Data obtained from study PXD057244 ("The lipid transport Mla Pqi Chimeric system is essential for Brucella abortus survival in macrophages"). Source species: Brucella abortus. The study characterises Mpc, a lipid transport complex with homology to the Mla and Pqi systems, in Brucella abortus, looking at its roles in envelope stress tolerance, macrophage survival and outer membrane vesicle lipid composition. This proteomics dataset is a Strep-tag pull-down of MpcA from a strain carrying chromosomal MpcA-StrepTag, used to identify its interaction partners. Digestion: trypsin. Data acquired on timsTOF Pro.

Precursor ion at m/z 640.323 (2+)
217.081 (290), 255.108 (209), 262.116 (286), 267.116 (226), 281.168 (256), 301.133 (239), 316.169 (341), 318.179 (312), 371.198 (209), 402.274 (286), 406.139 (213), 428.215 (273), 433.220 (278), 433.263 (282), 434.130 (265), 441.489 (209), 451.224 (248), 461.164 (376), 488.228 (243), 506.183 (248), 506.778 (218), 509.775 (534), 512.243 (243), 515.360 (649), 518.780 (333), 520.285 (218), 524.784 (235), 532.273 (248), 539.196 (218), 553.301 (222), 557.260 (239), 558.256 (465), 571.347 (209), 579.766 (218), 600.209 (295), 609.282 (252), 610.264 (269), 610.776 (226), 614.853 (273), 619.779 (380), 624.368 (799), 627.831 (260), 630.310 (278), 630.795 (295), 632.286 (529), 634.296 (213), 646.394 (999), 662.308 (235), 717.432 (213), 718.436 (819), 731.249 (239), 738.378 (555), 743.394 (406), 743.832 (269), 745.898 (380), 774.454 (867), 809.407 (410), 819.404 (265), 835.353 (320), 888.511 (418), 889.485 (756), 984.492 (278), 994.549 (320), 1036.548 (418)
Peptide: EDFNGAMLALAK (99%)
Formula: C56H90N14O18S
Monoisotopic mass: 1278.6278 Da
Matched intensity: 22%
Protein: Glycine--tRNA ligase beta subunit (glyS, Q57EW1)
Position in protein: 719-730
Protein's organism: Brucella abortus
Precursor neutral mass: 1278.631 Da
Order not shown by the fragments: E1-F3, A9-K12
Identified fragments: {"y4+": 402.274, "y5+": 515.360, "y6+": 646.394, "y7+": 717.432, "y8+": 774.454, "y9+": 888.511, "b4+": 506.183, "y10-NH3++": 509.775, "a2+": 217.081, "int AML": 316.169}